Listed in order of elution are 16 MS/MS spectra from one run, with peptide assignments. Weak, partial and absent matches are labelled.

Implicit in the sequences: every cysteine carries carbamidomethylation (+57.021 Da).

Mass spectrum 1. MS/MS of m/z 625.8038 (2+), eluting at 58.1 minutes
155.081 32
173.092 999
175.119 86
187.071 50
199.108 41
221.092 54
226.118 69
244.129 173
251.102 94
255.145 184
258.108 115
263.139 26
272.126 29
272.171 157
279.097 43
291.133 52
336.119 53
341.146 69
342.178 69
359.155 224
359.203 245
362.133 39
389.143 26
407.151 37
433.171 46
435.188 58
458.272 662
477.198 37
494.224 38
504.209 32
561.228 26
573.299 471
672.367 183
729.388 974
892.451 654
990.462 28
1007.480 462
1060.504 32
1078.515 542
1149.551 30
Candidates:
1. TAADYGVDVSPR: high, 99%
Explained intensity: 94% | Protein's organism: Ruegeria pomeroyi | Order not fixed by the main ion series: none
Matched peaks:
155.08 → b2-H2O+
173.09 → b2+
175.12 → y1+
187.07 → int(AD)
221.09 → int(YG)
226.12 → b3-H2O+
244.13 → b3+
251.10 → int(DY-CO)
255.15 → y2-NH3+
258.11 → int(AAD)
272.17 → y2+
279.10 → int(DY)
336.12 → int(DYG)
341.15 → b4-H2O+
342.18 → y3-NH3+
359.16 → b4+
359.20 → y3+
435.19 → int(DYGV)
458.27 → y4+
504.21 → b5-H2O+
561.23 → b6-H2O+
573.30 → y5+
672.37 → y6+
729.39 → y7+
892.45 → y8+
1007.48 → y9+
1060.50 → y10-H2O+
1078.52 → y10+
1149.55 → y11+

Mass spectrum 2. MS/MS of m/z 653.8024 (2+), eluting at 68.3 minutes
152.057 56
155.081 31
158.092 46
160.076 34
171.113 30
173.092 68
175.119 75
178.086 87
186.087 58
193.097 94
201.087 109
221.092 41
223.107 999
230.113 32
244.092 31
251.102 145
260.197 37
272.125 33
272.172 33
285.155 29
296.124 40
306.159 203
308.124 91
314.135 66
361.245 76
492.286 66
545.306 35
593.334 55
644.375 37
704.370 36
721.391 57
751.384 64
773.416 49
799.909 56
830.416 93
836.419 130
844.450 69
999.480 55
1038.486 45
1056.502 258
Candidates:
1. SYGYDQTMTLK: high, 99%
Explained intensity: 62% | Protein's organism: Ruegeria pomeroyi | Order not fixed by the main ion series: S1-Y2, L10-K11
Matched peaks:
193.10 → int(YG-CO)
221.09 → int(YG)
223.11 → a2+
230.11 → int(QT)
244.09 → int(DQ)
251.10 → b2+
260.20 → y2+
308.12 → b3+
361.25 → y3+
492.29 → y4+
593.33 → y5+
704.37 → y6-NH3+
721.39 → y6+
836.42 → y7+
999.48 → y8+
1038.49 → y9-H2O+
1056.50 → y9+

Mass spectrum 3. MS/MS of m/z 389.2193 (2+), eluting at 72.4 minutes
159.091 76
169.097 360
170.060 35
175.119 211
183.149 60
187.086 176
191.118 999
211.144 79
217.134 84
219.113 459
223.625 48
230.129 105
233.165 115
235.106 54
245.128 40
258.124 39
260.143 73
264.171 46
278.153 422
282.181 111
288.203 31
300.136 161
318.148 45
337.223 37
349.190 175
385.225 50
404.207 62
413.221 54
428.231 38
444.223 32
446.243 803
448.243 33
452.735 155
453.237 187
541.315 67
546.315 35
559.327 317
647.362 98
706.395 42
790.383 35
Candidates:
1. AFLPAMK: high, 99%
Explained intensity: 69% | Protein's organism: Ruegeria pomeroyi | Order not fixed by the main ion series: M6-K7
Matched peaks:
169.10 → int(PA)
183.15 → int(LP-CO)
191.12 → a2+
211.14 → int(LP)
219.11 → b2+
223.63 → y4++
260.14 → y2-H2O+
278.15 → y2+
282.18 → int(LPA)
300.14 → int(PAM)
349.19 → y3+
413.22 → int(LPAM)
428.23 → y4-H2O+
446.24 → y4+
559.33 → y5+
706.40 → y6+

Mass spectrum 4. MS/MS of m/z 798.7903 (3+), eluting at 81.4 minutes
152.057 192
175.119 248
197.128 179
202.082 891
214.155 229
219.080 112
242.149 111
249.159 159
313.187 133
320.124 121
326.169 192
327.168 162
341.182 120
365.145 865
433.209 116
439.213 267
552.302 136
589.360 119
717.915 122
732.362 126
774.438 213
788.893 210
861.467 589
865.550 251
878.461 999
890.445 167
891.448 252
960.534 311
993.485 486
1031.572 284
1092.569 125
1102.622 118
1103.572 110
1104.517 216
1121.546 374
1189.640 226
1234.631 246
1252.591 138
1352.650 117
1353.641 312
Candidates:
1. IGKKPVELPSGVSAAVSGQTIEVK: fairly high, 90%
Explained intensity: 27% | Protein's organism: Ruegeria pomeroyi | Order not fixed by the main ion series: I1-K4, P5-L8, P9-V12, S13-A14, G18-Q19, T20-K24
Matched peaks:
214.16 → b4++
242.15 → int(AAV)
326.17 → int(PVE)
341.18 → int(PSGV)
589.36 → y5+
717.92 → b15++
774.44 → y7+
861.47 → y8+
865.55 → b8+
960.53 → y9+
1031.57 → y10+
1189.64 → y12+

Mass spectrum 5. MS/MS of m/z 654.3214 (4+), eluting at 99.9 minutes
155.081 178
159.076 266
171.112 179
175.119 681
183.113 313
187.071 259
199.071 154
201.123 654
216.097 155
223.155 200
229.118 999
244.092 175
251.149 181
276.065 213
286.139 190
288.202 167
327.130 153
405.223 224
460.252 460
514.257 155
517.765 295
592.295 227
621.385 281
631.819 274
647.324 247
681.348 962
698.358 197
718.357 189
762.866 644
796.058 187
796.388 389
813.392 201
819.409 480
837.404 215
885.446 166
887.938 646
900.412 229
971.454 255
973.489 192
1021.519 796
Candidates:
1. IDAGSEPGIHIFDLDDTSVTEARR: fairly high, 90%
Explained intensity: 73% | Protein's organism: Ruegeria pomeroyi | Order not fixed by the main ion series: I1-D2, A3-E6, P7-I9, F12-D13, L14-D15, T17-R23
Matched peaks:
155.08 → int(PG)
159.08 → int(DA-CO)
171.11 → int(GI)
175.12 → y1+
187.07 → int(DA)
201.12 → a2+
216.10 → int(AGS)
223.16 → int(IH-CO)
229.12 → b2+
244.09 → int(DAG)
251.15 → int(IH)
405.22 → int(PGIH)
460.25 → y8++
517.77 → y9++
592.30 → y15+++
631.82 → y11++
681.35 → y18+++
762.87 → y13++
796.06 → y22+++
796.39 → y22+++ 13C
819.41 → y14++
887.94 → y15++
1021.52 → y18++

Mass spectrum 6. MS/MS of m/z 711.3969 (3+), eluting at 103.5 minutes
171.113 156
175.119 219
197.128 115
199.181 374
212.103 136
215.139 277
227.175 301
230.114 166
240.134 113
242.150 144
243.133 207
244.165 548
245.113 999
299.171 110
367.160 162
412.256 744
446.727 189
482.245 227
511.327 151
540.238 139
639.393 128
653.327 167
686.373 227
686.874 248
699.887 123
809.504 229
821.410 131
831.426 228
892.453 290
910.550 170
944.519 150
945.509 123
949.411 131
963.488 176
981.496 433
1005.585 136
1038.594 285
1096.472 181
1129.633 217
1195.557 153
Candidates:
1. IPGGVGGDVGTALGATGIQVPAPK: fairly high, 90%
Explained intensity: 39% | Protein's organism: Ruegeria pomeroyi | Order not fixed by the main ion series: I1-D8, V9-A12, G14-A15, T16-I18, P21-A22, P23-K24
Matched peaks:
212.10 → int(PGG)
230.11 → int(GTA)
242.15 → int(ALG)
244.17 → y2+
299.17 → int(GIQ)
412.26 → y4+
511.33 → y5+
639.39 → y6+
653.33 → b8+
892.45 → b11-H2O+
910.55 → y9+
963.49 → b12-H2O+
981.50 → b12+
1038.59 → y11+

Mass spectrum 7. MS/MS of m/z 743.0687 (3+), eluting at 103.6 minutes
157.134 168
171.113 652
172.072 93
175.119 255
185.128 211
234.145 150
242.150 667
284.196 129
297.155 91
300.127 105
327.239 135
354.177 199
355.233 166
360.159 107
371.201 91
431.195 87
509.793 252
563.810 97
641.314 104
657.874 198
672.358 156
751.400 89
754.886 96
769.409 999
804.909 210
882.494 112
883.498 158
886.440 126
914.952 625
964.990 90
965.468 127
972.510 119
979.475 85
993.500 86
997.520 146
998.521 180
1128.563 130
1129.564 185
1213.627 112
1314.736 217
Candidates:
1. VAIAEDQSVPPFREVEILSK: fairly high, 90%
Explained intensity: 22% | Protein's organism: Ruegeria pomeroyi | Order not fixed by the main ion series: V1-A2, E5-V9, P10-L18, S19-K20
Matched peaks:
171.11 → b2+
234.15 → y2+
284.20 → b3+
327.24 → a4+
355.23 → b4+
657.87 → y11++
972.51 → y17++
1314.74 → y11+
Likely interfering peptide: AVALMDLPPGLEEK (2+), giving b3+ 242.15, y6+ 672.36, y7+ 769.41, y8+ 882.49, y9+ 997.52, y10+ 1128.56

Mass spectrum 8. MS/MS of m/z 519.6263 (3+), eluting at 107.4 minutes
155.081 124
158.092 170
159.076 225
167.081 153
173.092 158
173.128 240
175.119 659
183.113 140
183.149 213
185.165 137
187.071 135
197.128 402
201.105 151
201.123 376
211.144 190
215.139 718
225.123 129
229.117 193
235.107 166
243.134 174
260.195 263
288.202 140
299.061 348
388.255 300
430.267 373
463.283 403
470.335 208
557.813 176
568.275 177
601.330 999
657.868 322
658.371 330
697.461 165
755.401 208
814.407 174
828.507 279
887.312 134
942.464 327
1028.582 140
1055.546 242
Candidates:
1. ELISLRDQVDGAIK: fairly high, 90%
Explained intensity: 32% | Protein's organism: Ruegeria pomeroyi | Order not fixed by the main ion series: E1-L2, L5-D10, G11-A12, I13-K14
Matched peaks:
215.14 → a2+
225.12 → b2-H2O+
243.13 → b2+
260.20 → y2+
388.26 → y4+
557.81 → y10++
601.33 → y11++
657.87 → y12++
658.37 → y12++ 13C

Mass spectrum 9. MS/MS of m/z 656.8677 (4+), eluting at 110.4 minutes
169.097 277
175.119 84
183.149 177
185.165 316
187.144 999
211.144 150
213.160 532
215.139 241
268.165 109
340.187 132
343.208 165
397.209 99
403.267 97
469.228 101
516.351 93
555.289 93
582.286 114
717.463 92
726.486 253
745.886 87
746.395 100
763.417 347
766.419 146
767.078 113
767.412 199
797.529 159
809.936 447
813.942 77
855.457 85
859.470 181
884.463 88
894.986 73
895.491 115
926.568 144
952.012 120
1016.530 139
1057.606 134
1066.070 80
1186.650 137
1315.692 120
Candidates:
1. VLIPAVENAVSGNAFRPGDILTSRK: fairly high, 90%
Explained intensity: 40% | Protein's organism: Ruegeria pomeroyi | Order not fixed by the main ion series: V1-L2, P4-A5, G12-D19, I20-K25
Matched peaks:
185.17 → a2+
213.16 → b2+
268.17 → int(PAV)
397.21 → int(PAVE)
582.29 → int(PAVENA)
717.46 → y6+
766.42 → y14++
767.08 → y22+++
767.41 → y22+++ 13C
809.94 → y15++
859.47 → y16++
894.99 → y17++
895.49 → y17++ 13C
952.01 → y18++
1016.53 → y19++
1066.07 → y20++
Likely interfering peptide: TIETPLEEMEAPILAGKK (3+), giving b2+ 215.14, y4+ 403.27, y5+ 516.35, y7+ 726.49, y8+ 797.53, y9+ 926.57, y10+ 1057.61, y11+ 1186.65, y12+ 1315.69

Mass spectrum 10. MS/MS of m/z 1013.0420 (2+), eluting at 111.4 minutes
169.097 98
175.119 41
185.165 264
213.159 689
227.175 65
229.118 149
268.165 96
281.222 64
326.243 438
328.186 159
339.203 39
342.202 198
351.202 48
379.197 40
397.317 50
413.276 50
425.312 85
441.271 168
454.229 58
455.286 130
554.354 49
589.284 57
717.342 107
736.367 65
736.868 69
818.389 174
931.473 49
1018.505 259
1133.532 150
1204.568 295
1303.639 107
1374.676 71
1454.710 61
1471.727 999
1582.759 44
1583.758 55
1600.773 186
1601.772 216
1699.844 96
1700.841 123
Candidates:
1. VLIVEPAVADSITGANWNR: high, 99%
Explained intensity: 91% | Protein's organism: Ruegeria pomeroyi | Order not fixed by the main ion series: V1-L2, G14-A15, N16-N18
Matched peaks:
169.10 → int(PA)
175.12 → y1+
185.17 → a2+
213.16 → b2+
227.18 → int(LI)
229.12 → int(VE)
268.17 → int(PAV)
326.24 → b3+
339.20 → int(PAVA)
342.20 → int(IVE)
397.32 → a4+
425.31 → b4+
454.23 → int(PAVAD)
455.29 → int(LIVE)
554.35 → b5+
589.28 → y4+
717.34 → y6+
736.37 → y14++
736.87 → y14++ 13C
818.39 → y7+
931.47 → y8+
1018.51 → y9+
1133.53 → y10+
1204.57 → y11+
1303.64 → y12+
1374.68 → y13+
1454.71 → y14-NH3+
1471.73 → y14+
1582.76 → y15-H2O+
1583.76 → y15-H2O+ 13C
1600.77 → y15+
1601.77 → y15+ 13C
1699.84 → y16+
1700.84 → y16+ 13C

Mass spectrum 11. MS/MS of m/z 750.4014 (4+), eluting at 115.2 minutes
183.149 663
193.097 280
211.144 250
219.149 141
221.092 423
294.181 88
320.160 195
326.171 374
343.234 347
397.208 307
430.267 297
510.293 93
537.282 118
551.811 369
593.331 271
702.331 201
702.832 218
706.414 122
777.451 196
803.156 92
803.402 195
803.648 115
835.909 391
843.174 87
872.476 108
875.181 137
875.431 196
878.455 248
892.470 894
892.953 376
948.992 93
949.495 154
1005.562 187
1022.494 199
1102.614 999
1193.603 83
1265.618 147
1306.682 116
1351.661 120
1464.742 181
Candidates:
1. GYVSADKNRPEDAPIGLIPIDAIYSPVK: fairly high, 90%
Explained intensity: 73% | Protein's organism: Ruegeria pomeroyi | Order not fixed by the main ion series: G1-Y2, S4-A13, P14-G16, P26-K28
Matched peaks:
183.15 → int(PI-CO)
193.10 → a2+
211.14 → int(PI)
221.09 → b2+
320.16 → b3+
326.17 → int(PID)
343.23 → y3+
397.21 → int(DAPI)
430.27 → y4+
510.29 → int(PIDAI)
551.81 → y10++
593.33 → y5+
702.33 → b13++
702.83 → b13++ 13C
706.41 → y6+
777.45 → y7+
835.91 → b16++
892.47 → y8+
948.99 → b18++
949.50 → b18++ 13C
1005.56 → y9+
1102.61 → y10+

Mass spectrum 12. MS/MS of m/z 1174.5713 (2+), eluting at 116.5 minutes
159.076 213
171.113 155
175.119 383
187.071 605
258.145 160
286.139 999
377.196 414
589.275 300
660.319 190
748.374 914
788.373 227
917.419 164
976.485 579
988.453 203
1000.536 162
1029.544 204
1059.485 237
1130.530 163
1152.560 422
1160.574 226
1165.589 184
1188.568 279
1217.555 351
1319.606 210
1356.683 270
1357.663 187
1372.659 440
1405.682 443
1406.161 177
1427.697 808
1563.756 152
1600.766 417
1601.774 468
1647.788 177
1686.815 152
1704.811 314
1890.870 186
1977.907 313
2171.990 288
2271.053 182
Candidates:
1. TSPTPIRFEMPDLDAMAAATGR: fairly high, 90%
Explained intensity: 47% | Protein's organism: Ruegeria pomeroyi | Order not fixed by the main ion series: T1-P3, T4-E9, P11-D12, L13-D14, A15-G21
Matched peaks:
159.08 → int(TG)
175.12 → y1+
187.07 → int(DA)
258.15 → a3+
286.14 → b3+
748.37 → y8+
976.49 → y10+
1029.54 → b9+
1160.57 → b10+
1188.57 → y12+
1319.61 → y13+
1372.66 → b12+
1600.77 → b14+
1601.77 → b14+ 13C

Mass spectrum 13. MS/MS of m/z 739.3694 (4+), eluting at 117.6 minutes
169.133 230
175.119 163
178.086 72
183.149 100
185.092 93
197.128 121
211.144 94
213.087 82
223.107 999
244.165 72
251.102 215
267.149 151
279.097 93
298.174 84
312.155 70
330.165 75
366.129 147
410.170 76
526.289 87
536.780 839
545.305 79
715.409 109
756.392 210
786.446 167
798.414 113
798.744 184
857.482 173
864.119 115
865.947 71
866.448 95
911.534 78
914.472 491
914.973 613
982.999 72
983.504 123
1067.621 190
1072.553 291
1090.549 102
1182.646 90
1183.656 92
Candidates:
1. SYDPVTIDVHPGPLLYDPSEERLWR: fairly high, 90%
Explained intensity: 76% | Protein's organism: Ruegeria pomeroyi | Order not fixed by the main ion series: S1-Y2, P4-V5, T6-V9, G12-D17, P18-W24
Matched peaks:
169.13 → int(PV-CO)
175.12 → y1+
183.15 → int(PL-CO)
185.09 → int(PS)
197.13 → int(PV)
211.14 → int(PL)
213.09 → int(DP)
223.11 → a2+
251.10 → b2+
279.10 → int(YD)
298.17 → int(PVT)
312.16 → int(DPV)
330.17 → int(TID)
366.13 → b3+
526.29 → int(PVTID)
536.78 → y8++
798.41 → y20+++
798.74 → y20+++ 13C
865.95 → y14++
866.45 → y14++ 13C
914.47 → y15++
914.97 → y15++ 13C
983.00 → y16++
983.50 → y16++ 13C
1072.55 → y8+

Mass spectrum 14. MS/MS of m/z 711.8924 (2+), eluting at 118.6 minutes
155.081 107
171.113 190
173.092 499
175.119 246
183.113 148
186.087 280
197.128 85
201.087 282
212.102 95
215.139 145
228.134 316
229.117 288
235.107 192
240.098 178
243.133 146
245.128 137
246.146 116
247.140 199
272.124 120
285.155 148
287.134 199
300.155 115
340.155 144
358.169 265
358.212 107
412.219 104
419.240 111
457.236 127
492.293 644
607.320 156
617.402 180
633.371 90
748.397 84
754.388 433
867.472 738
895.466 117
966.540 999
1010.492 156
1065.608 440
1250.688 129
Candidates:
1. ATGQVVLFDGFLR: high, 99%
Explained intensity: 63% | Protein's organism: Ruegeria pomeroyi | Order not fixed by the main ion series: A1-T2, G3-Q4, G10-L12
Matched peaks:
155.08 → b2-H2O+
173.09 → b2+
175.12 → y1+
186.09 → int(GQ)
212.10 → b3-H2O+
228.13 → int(QV)
285.16 → int(GQV)
287.13 → int(TGQ)
358.17 → b4+
457.24 → b5+
492.29 → y4+
607.32 → y5+
754.39 → y6+
867.47 → y7+
966.54 → y8+
1065.61 → y9+
1250.69 → y11+

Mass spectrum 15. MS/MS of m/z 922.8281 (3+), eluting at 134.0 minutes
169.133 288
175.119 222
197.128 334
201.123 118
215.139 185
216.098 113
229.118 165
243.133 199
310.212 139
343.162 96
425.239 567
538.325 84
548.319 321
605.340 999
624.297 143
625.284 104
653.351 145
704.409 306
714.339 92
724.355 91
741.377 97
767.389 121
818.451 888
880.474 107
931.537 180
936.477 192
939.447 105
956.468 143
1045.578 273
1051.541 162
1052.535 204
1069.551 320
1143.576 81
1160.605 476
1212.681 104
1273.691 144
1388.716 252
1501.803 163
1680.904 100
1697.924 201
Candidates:
1. ELIDNGVTNIPVLDIDNINVGPYIR: high, 99%
Explained intensity: 93% | Protein's organism: Ruegeria pomeroyi | Order not fixed by the main ion series: E1-L2, I3-V7, T8-N9, P11-V12, P22-I24
Matched peaks:
169.13 → int(PV-CO)
175.12 → y1+
197.13 → int(PV)
201.12 → int(VT)
215.14 → a2+
216.10 → int(TN)
229.12 → int(ID)
243.13 → b2+
310.21 → int(IPV)
343.16 → int(IDN)
425.24 → int(PVLD)
538.33 → int(PVLDI)
548.32 → y4+
605.34 → y5+
624.30 → b6-H2O+
625.28 → b6-NH3+
653.35 → int(PVLDID)
704.41 → y6+
724.36 → b7-NH3+
741.38 → b7+
818.45 → y7+
931.54 → y8+
939.45 → b9-NH3+
956.47 → b9+
1045.58 → y9+
1051.54 → b10-H2O+
1052.54 → b10-H2O+ 13C
1069.55 → b10+
1143.58 → y10-NH3+
1160.61 → y10+
1273.69 → y11+
1388.72 → y12+
1501.80 → y13+
1680.90 → y15-NH3+
1697.92 → y15+

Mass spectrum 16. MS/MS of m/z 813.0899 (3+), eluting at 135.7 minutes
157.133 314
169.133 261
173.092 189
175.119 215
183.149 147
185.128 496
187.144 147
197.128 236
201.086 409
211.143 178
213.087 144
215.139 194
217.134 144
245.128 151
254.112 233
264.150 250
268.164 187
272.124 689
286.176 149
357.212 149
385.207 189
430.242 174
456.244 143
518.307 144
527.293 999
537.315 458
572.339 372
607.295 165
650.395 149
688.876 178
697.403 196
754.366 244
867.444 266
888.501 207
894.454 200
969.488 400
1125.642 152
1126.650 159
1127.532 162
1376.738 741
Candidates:
1. TSTIALGNATMPFMLALADKGWK: low, 60%
2. other: low, 40%
Matched peaks:
268.16 → int(TIA-H2O)
272.12 → b3-H2O+
286.18 → int(TIA)
385.21 → b4-H2O+
456.24 → b5-H2O+
518.31 → y4+
688.88 → y12++
888.50 → y8+
1376.74 → y12+

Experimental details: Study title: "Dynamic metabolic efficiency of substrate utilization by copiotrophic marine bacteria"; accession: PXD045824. The study's record names Alteromonas macleodii and Ruegeria pomeroyi DSS-3. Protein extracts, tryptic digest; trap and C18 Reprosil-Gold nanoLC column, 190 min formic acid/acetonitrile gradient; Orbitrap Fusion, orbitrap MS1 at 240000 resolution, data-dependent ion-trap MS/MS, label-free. Recorded for this sample: strain: DSS-3; material: cells; medium: glucose + acetate. Enzyme: trypsin. The data come from Orbitrap Fusion.